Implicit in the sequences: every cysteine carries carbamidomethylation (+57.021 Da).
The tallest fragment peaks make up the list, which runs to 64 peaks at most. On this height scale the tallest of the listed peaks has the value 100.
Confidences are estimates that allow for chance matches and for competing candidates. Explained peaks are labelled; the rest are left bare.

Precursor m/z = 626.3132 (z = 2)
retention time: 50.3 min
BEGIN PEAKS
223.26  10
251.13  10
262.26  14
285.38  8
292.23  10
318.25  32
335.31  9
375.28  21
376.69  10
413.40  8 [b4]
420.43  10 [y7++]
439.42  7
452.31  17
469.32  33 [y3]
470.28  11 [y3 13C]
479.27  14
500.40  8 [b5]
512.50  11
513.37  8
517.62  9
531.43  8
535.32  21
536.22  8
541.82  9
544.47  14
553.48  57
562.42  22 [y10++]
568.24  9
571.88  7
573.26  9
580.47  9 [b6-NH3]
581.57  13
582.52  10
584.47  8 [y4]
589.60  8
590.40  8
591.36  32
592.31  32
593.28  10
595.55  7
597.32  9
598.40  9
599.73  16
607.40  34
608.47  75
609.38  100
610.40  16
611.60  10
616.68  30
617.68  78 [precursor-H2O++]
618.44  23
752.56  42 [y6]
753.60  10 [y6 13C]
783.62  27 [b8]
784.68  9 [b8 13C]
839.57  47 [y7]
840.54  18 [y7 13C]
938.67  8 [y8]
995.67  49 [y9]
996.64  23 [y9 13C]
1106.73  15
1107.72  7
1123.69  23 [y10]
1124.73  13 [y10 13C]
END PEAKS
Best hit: KQGVSPADMYR - 99%
PTMs: none; Elemental formula: C53H86N16O17S; Monoisotopic mass: 1250.6078 Da; Error: +3.3 ppm; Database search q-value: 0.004; From protein: ADAMTS-like protein 2 (ADAMTSL2, Q86TH1); Position in protein: 557-567; Taxon: Homo sapiens; Residues whose order the peaks leave open: P6-A7, M9-R11

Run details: Sample: Homo sapiens. The sample: material: carotid atherosclerotic plaque tissue; clinical group: carotid atherosclerosis; method: SDS-PAGE in-gel tryptic digest, label-free LC-MS/MS; fraction: gel band 3. The proteins underwent trypsin digestion. Fragmentation mode: CID. Fragment masses are of low resolution, good to about 0.5 m/z.